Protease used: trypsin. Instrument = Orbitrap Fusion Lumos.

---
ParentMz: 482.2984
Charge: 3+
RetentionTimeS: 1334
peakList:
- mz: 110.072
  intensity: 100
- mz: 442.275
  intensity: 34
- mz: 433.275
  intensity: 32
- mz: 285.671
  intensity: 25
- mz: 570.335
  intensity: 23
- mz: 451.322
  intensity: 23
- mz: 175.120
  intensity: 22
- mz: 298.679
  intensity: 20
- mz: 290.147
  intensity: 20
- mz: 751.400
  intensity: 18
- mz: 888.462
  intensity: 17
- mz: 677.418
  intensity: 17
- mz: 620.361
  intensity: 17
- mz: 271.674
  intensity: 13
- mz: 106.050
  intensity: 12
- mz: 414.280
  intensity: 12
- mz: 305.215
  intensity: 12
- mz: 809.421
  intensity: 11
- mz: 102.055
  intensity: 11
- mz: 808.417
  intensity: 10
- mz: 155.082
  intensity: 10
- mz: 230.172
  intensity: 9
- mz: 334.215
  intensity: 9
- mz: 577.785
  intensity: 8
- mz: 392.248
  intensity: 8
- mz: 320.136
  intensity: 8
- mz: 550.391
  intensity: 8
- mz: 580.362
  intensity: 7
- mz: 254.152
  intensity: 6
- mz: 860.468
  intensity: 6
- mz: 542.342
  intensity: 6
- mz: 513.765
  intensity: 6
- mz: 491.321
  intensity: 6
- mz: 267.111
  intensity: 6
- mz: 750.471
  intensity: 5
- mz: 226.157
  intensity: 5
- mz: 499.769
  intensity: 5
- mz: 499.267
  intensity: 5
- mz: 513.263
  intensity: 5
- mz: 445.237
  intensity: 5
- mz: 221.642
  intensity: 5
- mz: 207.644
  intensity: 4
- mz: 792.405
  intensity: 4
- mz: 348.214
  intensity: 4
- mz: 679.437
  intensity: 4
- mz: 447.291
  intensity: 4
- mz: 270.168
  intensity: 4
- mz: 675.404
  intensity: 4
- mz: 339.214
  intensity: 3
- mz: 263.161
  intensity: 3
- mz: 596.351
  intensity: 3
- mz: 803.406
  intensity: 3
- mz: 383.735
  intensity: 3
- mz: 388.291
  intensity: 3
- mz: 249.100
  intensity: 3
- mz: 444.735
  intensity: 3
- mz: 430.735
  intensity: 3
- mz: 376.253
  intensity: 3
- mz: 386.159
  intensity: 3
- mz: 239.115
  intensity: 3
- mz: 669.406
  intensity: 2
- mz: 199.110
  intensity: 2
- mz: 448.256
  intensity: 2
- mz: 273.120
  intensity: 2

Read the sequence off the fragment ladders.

For precursor m/z 482.2984 and charge 3+: neutral mass 1443.873 Da.

Reading the y ions from the C-terminus, with water plus a proton (19.018) as the start:
y1 451.322: +432.304 = K(+304.21)
y2 550.391: +99.069 = V
y3 679.437: +129.046 = E
y4 750.471: +71.034 = A
End of the y ladder to MH+: 694.41 = an open gap

b fragments, read from the N-terminus, starting with one proton (1.007):
b1 442.275: +441.268 = H with the terminal +304.21
b3 596.351: +154.076 = possibly G + P (order not shown)

Given the precursor mass, the b ion at 596.351 and the y ion at 750.471 break bonds that are 99.07 apart: V

Together the steps give (tmtpro)-H[154.076 Da]VAEVK(tmtpro), with each open stretch written as its mass.

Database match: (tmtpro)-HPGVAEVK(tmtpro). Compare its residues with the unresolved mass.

154.076 Da is PG, whose residues add up to 154.074.
Whole peptide: calculated 1443.869 Da, measured 1443.873.

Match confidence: confident, 99%
What each peak is: y1 = 451.322; y2 = 550.391; y3 = 679.437; y4 = 750.471; b1 = 442.275; b1^2 = 221.642; b2^2 = 270.168; b3 = 596.351; b3^2 = 298.679; b4^2 = 348.214; b5^2 = 383.735; b6^2 = 448.256; a1 = 414.280; int. PGV = 254.152; immonium E = 102.055; immonium H = 110.072; whole tag = 305.215